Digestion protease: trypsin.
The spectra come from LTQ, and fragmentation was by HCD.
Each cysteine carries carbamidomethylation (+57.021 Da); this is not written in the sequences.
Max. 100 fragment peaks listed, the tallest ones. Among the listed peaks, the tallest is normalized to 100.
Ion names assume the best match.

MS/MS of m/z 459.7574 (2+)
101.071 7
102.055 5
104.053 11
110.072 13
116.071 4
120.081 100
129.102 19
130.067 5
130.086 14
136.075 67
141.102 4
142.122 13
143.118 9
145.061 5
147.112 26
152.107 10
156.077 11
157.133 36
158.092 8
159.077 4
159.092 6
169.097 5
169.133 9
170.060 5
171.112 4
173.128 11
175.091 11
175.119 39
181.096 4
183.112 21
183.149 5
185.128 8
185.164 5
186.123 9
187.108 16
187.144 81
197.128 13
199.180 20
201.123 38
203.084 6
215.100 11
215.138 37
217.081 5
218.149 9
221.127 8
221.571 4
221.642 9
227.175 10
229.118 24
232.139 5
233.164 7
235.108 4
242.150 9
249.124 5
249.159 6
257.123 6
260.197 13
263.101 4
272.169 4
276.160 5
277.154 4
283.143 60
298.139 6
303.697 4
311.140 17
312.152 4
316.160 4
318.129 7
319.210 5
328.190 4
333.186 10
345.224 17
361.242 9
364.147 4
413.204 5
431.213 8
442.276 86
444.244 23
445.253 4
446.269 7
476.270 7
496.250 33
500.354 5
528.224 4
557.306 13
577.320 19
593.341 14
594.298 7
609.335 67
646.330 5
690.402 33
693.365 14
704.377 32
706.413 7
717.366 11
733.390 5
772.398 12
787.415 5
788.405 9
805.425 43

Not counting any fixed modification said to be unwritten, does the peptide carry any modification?
No, none.

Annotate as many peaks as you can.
[(147.112, "y1 +K"), (260.197, "y2 +I"), (361.242, "y3 +T"), (476.270, "y4 +D"), (577.320, "y5 +T"), (690.402, "y6 +L"), (805.425, "y7 +D"), (229.118, "b2 +LD"), (772.398, "b7"), (129.102, "y1-18"), (130.086, "y1-17"), (787.415, "y7-18"), (788.405, "y7-17"), (201.123, "a2")]

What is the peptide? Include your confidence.
LDLTDTIK 90%

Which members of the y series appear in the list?
y1, y2, y3, y4, y5, y6 and y7.

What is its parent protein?
Protein ACTIVITY OF BC1 COMPLEX KINASE 1, chloroplastic (ABC1K1, Q8RWG1), residues 601 to 608; number of other genes with the same peptide: 3.